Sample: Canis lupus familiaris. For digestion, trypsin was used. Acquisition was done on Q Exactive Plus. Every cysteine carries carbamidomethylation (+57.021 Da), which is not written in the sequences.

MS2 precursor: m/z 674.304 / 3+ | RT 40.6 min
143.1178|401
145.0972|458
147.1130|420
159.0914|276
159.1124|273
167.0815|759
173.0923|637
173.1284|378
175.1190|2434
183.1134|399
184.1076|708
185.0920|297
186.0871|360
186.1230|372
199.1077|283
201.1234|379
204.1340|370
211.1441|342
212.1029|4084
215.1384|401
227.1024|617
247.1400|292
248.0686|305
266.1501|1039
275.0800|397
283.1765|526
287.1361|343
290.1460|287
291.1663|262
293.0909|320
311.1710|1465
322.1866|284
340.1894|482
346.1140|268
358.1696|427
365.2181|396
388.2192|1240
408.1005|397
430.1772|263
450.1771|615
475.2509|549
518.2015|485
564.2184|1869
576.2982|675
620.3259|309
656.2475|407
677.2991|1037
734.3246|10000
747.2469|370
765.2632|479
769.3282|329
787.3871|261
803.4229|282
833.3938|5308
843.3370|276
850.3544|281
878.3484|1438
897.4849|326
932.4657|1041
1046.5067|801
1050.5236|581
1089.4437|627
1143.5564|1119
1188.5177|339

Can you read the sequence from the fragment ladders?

Precursor record: m/z 674.304 | charge 3+ | neutral mass 2019.890 Da.

y ions: C-terminus first, starting mass water plus a proton (19.018):
y1 175.1190: +156.1012 = R
y2 290.1460: +115.0270 = D
y3 450.1771: +160.0311 = C(+57.02)
y4 564.2184: +114.0413 = N
y5 677.2991: +113.0807 = L/I
y6 734.3246: +57.0255 = G
y7 833.3938: +99.0692 = V
y8 932.4657: +99.0719 = V
y9 1046.5067: +114.0410 = N
y10 1143.5564: +97.0497 = P
From the last y ion to the intact peptide (MH+): 877.34 = a stretch of undetermined residues

b ions in order from the N-terminus, measured from a proton (1.007):
b2 173.0923: +172.0850 = maybe A + T; order not shown
b4 358.1696: +185.0773 = maybe A + N, or G + Q; order not shown
b5 518.2015: +160.0319 = C(+57.02)
b7 765.2632: +247.0617 = maybe C(+57.02) + S; order not shown
b8 878.3484: +113.0852 = L/I
b10 1089.4437: +211.0953 = maybe N + P; order not shown
b11 1188.5177: +99.0740 = V

What the steps support is [172.0850][185.0773]C[247.0617]LPNVVGLNCDR; they leave the rest open. L = Leu or Ile.

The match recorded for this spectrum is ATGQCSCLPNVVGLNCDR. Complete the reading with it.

172.0850 Da is AT, whose residues add up to 172.085.
185.0773 Da is GQ, whose residues add up to 185.080.
247.0617 Da is SC(+57.02), whose residues add up to 247.063.
Calculated mass 2019.892 Da; observed 2019.890 Da.

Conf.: 99%
Assignments:
y(1) 175.1190
y(2) 290.1460
y(3) 450.1771
y(4) 564.2184
y(5) 677.2991
y(6) 734.3246
y(7) 833.3938
y(8) 932.4657
y(9) 1046.5067
y(10) 1143.5564
b(2) 173.0923
b(4) 358.1696
b(5) 518.2015
b(7) 765.2632
b(8) 878.3484
b(10) 1089.4437
b(11) 1188.5177
b(3)-H2O 212.1029
b(7)-H2O 747.2469
a(2) 145.0972
a(8) 850.3544
int GQ 186.0871
int CS 248.0686
int NC 275.0800
int TGQ 287.1361
int PNV 311.1710
int CSC 408.1005
Apparently also in the isolation window: IPEISIQDM(+15.99)TAQVTSPSGK, charge 3, m/z 673.34; its peaks: y(1) 147.1130, y(2) 204.1340, b(2) 211.1441, y(3) 291.1663, b(3) 340.1894, y(4) 388.2192, y(5) 475.2509, y(6) 576.2982, y(8) 803.4229